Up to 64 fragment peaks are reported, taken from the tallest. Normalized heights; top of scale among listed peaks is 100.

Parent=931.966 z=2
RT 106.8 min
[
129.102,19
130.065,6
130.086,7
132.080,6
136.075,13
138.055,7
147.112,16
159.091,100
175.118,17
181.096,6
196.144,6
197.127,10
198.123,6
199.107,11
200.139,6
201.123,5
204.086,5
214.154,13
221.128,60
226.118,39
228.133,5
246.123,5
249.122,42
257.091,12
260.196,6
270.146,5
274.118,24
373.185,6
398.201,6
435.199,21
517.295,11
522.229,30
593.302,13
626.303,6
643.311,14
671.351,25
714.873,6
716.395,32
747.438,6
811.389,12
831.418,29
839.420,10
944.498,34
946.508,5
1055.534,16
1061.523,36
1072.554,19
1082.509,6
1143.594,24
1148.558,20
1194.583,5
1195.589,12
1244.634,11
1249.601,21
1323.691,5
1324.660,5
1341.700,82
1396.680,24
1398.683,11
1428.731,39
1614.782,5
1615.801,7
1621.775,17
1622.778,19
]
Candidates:
  TFWSPTAQLDAQQEIK (near certain, 99%)
Elemental formula: C84H127N21O27 | Backbone bonds with an ion: 12 of 15 | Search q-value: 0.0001 | Source protein: WD repeat-containing protein 41 (Wdr41, Q3UDP0) | Taxon: Mus musculus | Residues the ladder does not order: T1-F2, A11-Q12, Q13-E14
Ions assigned:
  159.091 imm(W)
  1341.700 y12+
  221.128 a2+
  249.122 b2+
  1428.731 y13+
  944.498 y8+
  716.395 y6+
  522.229 b4+
  831.418 y7+
  671.351 y12++
  274.118 internal WS
  1143.594 y10+
  435.199 b3+
  129.102 y1-H2O+
  1072.554 y9+
  147.112 y1+
  1055.534 y9-NH3+
  1244.634 y11+
  199.107 internal PT
  517.295 y4+
  130.086 y1-NH3+
  260.196 y2+
  398.201 internal PTAQ
  181.096 internal PT-H2O
  714.873 y13++
  1323.691 y12-H2O+
  1614.782 y14+
  1324.660 y12-NH3+
  246.123 internal WS-CO

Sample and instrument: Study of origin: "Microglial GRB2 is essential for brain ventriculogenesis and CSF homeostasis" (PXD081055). Sample: Mus musculus. The digest was prepared with trypsin. For these measurements the instrument was Q Exactive Plus and fragmentation was done by HCD.